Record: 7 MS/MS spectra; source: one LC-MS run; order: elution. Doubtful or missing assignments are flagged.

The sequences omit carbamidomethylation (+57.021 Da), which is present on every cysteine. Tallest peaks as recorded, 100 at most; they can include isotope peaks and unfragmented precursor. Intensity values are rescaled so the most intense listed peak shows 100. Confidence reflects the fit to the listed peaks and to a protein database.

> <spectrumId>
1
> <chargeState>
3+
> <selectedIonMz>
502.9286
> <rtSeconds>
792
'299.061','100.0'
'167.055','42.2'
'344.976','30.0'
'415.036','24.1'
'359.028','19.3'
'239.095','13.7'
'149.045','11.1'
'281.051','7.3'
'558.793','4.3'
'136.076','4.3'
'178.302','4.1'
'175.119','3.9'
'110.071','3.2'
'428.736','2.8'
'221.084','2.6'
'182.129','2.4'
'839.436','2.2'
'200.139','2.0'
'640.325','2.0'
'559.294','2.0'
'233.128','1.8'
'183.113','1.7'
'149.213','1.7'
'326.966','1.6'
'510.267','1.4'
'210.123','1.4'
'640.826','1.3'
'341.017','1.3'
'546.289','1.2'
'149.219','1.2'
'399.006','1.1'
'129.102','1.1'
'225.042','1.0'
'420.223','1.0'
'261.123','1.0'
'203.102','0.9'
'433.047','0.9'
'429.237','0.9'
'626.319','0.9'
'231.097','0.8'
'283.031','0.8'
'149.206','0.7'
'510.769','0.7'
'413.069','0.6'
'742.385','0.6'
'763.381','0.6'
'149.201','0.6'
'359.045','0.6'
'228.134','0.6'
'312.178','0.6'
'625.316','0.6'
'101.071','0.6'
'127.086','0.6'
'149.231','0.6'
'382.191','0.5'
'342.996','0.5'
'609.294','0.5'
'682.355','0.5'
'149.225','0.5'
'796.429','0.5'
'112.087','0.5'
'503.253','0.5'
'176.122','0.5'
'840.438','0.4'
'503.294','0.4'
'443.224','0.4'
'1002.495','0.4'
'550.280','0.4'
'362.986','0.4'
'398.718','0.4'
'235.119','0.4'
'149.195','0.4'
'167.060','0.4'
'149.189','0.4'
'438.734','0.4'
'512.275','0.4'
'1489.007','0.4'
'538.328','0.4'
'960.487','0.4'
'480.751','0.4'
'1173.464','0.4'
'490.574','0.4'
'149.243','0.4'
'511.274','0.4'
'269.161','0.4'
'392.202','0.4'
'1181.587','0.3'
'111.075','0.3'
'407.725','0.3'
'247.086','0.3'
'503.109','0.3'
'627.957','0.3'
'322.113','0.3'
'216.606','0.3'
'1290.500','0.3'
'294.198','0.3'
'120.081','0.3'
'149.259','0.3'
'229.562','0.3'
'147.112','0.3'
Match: QVYPYPGRPHHR - 0.90
Modifications: none | Matched intensity: 12% | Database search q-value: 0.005 | Order not fixed by the main ion series: Q1-V2, P6-R8, P9-H10
Peak annotations: 101.071 is a1, 110.071 is imm H, 111.075 is imm H iso1, 112.087 is imm R-NH3, 136.076 is imm Y, 175.119 is y1, 176.122 is y1 iso1, 200.139 is a2, 210.123 is b2-H2O, 216.606 is y3-NH3++, 228.134 is b2, 312.178 is y2, 420.223 is y7-NH3++, 428.736 is y7++, 429.237 is y7++ iso1, 510.267 is y8++, 510.769 is y8++ iso1, 511.274 is y8++ iso2, 546.289 is y4, 550.280 is y9-NH3++, 558.793 is y9++, 559.294 is y9++ iso1, 640.325 is y10++, 640.826 is y10++ iso1, 742.385 is y6-NH3, 839.436 is y7-NH3, 840.438 is y7-NH3 iso1, 1002.495 is y8-NH3

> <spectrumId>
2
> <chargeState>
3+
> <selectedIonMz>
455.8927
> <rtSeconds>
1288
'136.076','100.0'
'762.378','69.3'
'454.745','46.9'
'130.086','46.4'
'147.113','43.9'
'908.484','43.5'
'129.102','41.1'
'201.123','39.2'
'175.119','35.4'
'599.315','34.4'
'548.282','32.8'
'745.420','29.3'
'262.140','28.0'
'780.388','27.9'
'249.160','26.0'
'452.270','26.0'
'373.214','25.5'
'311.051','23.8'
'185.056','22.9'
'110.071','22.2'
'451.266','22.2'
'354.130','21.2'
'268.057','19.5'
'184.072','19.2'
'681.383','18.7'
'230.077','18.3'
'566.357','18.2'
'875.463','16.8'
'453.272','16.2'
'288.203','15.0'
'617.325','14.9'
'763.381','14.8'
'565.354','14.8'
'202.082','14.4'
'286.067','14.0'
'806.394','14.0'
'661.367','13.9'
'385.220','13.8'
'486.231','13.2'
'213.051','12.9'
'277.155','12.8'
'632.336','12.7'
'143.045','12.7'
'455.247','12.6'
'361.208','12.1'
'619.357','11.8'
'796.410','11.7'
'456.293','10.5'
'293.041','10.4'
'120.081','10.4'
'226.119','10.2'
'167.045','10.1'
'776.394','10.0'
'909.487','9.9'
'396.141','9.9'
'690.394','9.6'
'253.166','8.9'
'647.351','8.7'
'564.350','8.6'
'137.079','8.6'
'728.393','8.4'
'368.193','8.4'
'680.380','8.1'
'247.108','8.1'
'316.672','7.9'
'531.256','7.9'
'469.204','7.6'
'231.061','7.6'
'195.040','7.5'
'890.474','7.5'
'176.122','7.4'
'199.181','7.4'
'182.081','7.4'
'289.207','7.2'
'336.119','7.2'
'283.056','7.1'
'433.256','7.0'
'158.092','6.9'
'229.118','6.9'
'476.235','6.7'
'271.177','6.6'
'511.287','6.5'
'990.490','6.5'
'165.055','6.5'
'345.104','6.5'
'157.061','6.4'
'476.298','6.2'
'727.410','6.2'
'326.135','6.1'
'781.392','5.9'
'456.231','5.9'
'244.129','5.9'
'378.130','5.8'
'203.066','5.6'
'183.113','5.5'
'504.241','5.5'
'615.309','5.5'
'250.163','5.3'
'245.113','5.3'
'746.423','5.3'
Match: NDDIYLRDVDK - 0.99
Modifications: none | Matched intensity: 37% | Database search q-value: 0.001 | Order not fixed by the main ion series: N1-D2
Peak annotations: 129.102 is y1-H2O, 130.086 is y1-NH3, 136.076 is imm Y, 137.079 is imm Y iso1, 147.113 is y1, 202.082 is a2, 213.051 is b2-NH3, 230.077 is b2, 244.129 is y2-H2O, 245.113 is y2-NH3, 262.140 is y2, 316.672 is y5++, 345.104 is b3, 361.208 is y3, 373.214 is y6++, 385.220 is internal LRD, 433.256 is internal YLR, 476.235 is y4, 486.231 is internal RDVD, 511.287 is y8++, 548.282 is internal YLRD, 615.309 is y5-NH3, 632.336 is y5, 727.410 is y6-H2O, 728.393 is y6-NH3, 745.420 is y6, 746.423 is y6 iso1, 890.474 is y7-H2O, 908.484 is y7, 909.487 is y7 iso1

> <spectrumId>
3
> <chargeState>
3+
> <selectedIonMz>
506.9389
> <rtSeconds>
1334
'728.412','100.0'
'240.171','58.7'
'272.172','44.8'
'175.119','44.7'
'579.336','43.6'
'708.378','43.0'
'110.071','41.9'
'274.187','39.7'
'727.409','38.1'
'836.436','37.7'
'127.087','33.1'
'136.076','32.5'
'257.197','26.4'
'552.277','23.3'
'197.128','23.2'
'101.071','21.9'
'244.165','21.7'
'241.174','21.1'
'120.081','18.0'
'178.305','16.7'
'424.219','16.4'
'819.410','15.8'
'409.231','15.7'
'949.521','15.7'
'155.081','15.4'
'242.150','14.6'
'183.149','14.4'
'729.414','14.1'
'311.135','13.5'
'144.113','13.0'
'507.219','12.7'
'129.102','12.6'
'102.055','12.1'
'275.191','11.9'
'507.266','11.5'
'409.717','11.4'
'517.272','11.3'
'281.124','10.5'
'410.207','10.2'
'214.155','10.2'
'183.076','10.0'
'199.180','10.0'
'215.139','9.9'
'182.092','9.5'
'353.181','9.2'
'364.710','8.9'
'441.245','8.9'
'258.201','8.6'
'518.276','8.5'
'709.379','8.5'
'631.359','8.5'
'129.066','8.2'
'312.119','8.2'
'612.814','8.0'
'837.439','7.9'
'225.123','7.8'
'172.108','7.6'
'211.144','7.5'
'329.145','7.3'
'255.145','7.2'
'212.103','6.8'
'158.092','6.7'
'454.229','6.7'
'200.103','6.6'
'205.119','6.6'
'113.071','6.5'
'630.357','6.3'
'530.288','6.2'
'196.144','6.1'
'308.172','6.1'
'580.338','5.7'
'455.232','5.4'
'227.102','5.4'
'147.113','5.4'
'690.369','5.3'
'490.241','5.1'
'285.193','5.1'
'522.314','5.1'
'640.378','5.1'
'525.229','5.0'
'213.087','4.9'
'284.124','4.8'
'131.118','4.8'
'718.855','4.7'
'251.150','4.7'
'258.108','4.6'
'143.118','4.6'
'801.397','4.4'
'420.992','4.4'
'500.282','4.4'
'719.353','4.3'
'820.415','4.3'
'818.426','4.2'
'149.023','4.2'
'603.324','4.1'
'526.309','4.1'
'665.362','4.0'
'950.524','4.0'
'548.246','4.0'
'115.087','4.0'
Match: QAEIQIQEGLHPR - 0.99
Modifications: none | Matched intensity: 40% | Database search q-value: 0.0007 | Order not fixed by the main ion series: Q1-A2, I4-Q5
Peak annotations: 101.071 is a1, 102.055 is imm E, 110.071 is imm H, 158.092 is y1-NH3, 172.108 is a2, 175.119 is y1, 182.092 is b2-H2O, 183.076 is b2-NH3, 200.103 is b2, 205.119 is y3++, 255.145 is y2-NH3, 272.172 is y2, 308.172 is internal GLH, 311.135 is b3-H2O, 312.119 is b3-NH3, 329.145 is b3, 409.231 is y3, 409.717 is y7-H2O++, 410.207 is y7-NH3++, 424.219 is b4-H2O, 522.314 is y4, 530.288 is y9-H2O++, 552.277 is b5-H2O, 579.336 is y5, 580.338 is y5 iso1, 665.362 is b6-H2O, 690.369 is y6-H2O, 708.378 is y6, 709.379 is y6 iso1, 818.426 is y7-H2O, 819.410 is y7-NH3, 820.415 is y7-NH3 iso1, 836.436 is y7, 837.439 is y7 iso1, 949.521 is y8, 950.524 is y8 iso1

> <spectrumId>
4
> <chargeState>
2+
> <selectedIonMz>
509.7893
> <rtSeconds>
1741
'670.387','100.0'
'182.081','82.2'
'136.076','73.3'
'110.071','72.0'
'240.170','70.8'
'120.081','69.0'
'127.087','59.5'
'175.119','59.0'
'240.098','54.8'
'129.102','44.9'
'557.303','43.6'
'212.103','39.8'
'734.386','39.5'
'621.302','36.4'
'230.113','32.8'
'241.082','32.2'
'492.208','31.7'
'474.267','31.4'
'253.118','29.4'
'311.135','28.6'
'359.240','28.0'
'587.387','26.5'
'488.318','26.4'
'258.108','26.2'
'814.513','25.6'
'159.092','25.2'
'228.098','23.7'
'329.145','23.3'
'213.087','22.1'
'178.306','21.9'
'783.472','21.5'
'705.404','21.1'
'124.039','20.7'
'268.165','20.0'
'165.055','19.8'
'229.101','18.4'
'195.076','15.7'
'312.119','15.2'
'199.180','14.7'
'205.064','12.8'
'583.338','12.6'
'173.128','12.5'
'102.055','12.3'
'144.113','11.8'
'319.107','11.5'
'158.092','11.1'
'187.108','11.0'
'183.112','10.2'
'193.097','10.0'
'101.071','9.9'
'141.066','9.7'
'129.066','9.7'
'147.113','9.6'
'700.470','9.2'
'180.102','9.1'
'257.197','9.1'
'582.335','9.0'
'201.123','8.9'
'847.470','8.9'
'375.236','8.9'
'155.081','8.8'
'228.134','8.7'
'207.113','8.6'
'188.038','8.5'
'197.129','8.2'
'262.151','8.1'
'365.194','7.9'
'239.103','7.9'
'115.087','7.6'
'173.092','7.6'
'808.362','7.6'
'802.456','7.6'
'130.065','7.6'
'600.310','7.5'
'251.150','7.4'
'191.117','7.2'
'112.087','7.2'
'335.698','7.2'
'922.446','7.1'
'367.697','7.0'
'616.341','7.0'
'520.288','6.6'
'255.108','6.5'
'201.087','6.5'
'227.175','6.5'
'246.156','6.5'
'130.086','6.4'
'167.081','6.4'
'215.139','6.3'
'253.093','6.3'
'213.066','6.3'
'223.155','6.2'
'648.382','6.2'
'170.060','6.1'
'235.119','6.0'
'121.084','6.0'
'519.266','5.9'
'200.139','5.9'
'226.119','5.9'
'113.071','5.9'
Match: GM[Oxidation]NLVLISR - 0.45; else GM[Oxidation]NIVLISR - 0.45
The sequence fits with Ile and with Leu.
Peak annotations (best match): 112.087 is imm R-NH3, 141.066 is b2-CH4SO, 158.092 is y1-NH3, 175.119 is y1, 205.064 is b2, 255.108 is b3-CH4SO, 262.151 is y2, 319.107 is b3, 375.236 is y3, 488.318 is y4, 587.387 is y5, 700.470 is y6, 814.513 is y7

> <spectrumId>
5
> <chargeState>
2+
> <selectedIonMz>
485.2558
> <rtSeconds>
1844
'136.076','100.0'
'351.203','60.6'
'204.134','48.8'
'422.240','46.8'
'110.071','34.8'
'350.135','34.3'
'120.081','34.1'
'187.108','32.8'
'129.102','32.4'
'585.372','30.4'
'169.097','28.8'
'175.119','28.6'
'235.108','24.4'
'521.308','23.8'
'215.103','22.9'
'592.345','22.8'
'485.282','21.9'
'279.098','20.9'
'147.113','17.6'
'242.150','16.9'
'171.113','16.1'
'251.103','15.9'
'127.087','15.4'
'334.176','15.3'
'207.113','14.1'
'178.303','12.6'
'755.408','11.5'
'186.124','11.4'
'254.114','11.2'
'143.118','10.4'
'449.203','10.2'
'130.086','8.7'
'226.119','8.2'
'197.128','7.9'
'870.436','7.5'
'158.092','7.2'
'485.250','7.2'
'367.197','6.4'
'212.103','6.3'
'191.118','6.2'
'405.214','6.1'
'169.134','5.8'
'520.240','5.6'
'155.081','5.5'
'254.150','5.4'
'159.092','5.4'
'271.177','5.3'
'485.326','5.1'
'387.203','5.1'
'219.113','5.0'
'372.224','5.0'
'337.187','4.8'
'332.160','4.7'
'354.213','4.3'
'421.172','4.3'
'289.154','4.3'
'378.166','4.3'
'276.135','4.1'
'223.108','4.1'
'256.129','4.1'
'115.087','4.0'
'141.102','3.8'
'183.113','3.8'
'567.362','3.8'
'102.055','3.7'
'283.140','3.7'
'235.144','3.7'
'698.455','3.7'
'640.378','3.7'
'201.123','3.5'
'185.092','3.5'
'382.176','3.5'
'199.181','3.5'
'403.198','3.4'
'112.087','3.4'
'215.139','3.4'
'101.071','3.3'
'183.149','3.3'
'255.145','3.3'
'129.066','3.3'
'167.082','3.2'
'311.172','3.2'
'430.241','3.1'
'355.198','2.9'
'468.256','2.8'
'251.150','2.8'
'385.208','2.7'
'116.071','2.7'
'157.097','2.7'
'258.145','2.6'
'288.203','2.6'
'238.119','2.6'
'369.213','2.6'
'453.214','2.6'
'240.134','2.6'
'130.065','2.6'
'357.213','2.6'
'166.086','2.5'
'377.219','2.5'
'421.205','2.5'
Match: VDYAVAFGK - 0.99
Modifications: none | Matched intensity: 62% | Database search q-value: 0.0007 | Order not fixed by the main ion series: none
Peak annotations: 120.081 is imm F, 129.102 is y1-H2O, 130.086 is y1-NH3, 136.076 is imm Y, 143.118 is internal AV-CO, 147.113 is y1, 171.113 is internal AV, 186.124 is y2-H2O, 187.108 is a2, 191.118 is internal AF-CO, 204.134 is y2, 207.113 is internal YA-CO, 215.103 is b2, 219.113 is internal AF, 235.108 is internal YA, 242.150 is internal AVA, 251.103 is internal DY-CO, 276.135 is internal AFG, 279.098 is internal DY, 334.176 is y3-NH3, 350.135 is internal DYA, 351.203 is y3, 378.166 is b3, 405.214 is y4-NH3, 421.205 is a4, 422.240 is y4, 449.203 is b4, 521.308 is y5, 592.345 is y6, 755.408 is y7, 870.436 is y8

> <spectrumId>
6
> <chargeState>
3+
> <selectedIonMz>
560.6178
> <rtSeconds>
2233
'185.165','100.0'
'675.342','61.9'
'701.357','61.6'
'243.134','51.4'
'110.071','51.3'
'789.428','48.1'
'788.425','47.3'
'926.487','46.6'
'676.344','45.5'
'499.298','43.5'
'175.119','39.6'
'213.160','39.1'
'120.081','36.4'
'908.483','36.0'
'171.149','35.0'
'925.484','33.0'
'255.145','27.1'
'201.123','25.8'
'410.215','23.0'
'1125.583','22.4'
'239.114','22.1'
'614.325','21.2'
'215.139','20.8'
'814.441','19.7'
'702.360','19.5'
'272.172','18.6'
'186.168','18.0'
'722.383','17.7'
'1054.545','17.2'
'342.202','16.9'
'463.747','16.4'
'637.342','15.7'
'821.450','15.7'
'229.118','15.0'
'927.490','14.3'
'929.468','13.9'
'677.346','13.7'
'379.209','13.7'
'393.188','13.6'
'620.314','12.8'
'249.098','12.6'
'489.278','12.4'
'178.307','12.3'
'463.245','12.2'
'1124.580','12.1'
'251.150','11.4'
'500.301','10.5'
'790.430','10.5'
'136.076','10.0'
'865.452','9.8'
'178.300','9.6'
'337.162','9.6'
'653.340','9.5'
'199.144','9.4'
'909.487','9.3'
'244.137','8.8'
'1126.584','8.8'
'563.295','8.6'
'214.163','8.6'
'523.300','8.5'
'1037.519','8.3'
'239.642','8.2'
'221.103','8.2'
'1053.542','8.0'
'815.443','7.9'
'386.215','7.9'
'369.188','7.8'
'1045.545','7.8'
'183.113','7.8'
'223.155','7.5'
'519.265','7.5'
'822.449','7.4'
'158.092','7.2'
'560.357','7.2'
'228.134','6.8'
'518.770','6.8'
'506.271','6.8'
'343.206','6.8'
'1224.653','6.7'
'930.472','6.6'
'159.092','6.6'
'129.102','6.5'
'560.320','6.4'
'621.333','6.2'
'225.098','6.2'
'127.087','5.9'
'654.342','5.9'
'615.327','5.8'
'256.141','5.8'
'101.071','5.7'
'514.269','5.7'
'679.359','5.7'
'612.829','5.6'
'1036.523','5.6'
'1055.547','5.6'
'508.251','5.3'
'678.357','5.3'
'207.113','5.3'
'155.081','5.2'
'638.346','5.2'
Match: VVFSSDHSVTLEGFR - 0.99
Modifications: none | Matched intensity: 18% | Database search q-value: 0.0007 | Order not fixed by the main ion series: F3-D6, G13-F14
Peak annotations: 110.071 is imm H, 120.081 is imm F, 158.092 is y1-NH3, 171.149 is a2, 175.119 is y1, 199.144 is b2, 379.209 is y3, 508.251 is y4, 514.269 is y9-H2O++, 621.333 is y5, 722.383 is y6, 821.450 is y7, 822.449 is y7 iso1, 908.483 is y8, 909.487 is y8 iso1, 1045.545 is y9

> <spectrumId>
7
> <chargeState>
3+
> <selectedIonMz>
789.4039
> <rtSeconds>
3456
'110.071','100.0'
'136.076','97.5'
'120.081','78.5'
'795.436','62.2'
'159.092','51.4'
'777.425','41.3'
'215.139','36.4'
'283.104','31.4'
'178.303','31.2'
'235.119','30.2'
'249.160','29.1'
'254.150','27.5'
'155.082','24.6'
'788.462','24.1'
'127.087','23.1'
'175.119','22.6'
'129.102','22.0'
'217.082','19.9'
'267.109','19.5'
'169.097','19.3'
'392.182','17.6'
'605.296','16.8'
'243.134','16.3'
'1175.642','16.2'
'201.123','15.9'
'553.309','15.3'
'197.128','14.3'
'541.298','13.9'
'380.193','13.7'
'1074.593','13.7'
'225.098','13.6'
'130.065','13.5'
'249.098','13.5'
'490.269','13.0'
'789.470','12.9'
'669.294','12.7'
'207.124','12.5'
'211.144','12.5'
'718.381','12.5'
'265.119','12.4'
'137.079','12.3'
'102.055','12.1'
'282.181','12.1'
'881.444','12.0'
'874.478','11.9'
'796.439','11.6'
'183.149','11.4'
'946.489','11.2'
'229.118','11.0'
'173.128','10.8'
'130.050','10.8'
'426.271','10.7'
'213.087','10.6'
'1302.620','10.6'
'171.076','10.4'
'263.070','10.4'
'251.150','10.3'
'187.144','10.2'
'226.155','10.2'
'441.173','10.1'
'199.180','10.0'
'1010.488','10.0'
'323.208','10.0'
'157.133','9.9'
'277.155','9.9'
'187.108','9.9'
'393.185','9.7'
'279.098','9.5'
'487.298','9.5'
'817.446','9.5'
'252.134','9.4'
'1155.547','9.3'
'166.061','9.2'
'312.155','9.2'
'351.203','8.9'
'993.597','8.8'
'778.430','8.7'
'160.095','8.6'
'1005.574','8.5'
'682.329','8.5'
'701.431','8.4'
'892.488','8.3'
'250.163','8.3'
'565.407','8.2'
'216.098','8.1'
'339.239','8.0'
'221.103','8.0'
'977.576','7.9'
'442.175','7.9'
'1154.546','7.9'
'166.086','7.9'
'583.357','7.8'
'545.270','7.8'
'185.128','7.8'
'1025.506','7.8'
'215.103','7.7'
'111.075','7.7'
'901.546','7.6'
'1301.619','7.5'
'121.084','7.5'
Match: EIALRPDPLSTVEYIDM[Oxidation]M[Oxidation]IK - 0.90
Modifications: oxidation on M17 and oxidation on M18 | Matched intensity: 31% | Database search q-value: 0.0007 | Order not fixed by the main ion series: E1-I2, A3-R5, P6-D7, S10-I15, D16-K20
Peak annotations: 102.055 is a1, 129.102 is y1-H2O, 136.076 is imm Y, 137.079 is imm Y iso1, 215.139 is a2, 243.134 is b2, 392.182 is internal VEY, 393.185 is internal VEY iso1, 490.269 is y4-CH4SO, 583.357 is b5, 605.296 is y5-CH4SO, 669.294 is y5, 718.381 is y6-CH4SO, 777.425 is b7-H2O, 778.430 is b7-H2O iso1, 795.436 is b7, 796.439 is b7 iso1, 874.478 is b8-H2O, 881.444 is y7-CH4SO, 892.488 is b8, 977.576 is a9, 1005.574 is b9, 1010.488 is y8-CH4SO, 1074.593 is b10-H2O, 1155.547 is y9-H2O, 1175.642 is b11-H2O

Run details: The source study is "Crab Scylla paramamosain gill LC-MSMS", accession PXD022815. In terms of species, the sample is from Scylla paramamosain. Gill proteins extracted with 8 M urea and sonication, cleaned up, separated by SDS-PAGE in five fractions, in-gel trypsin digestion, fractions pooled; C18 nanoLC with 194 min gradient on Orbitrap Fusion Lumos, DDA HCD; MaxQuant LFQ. enzyme=trypsin. Recorded with HCD fragmentation (instrument: Orbitrap Fusion Lumos).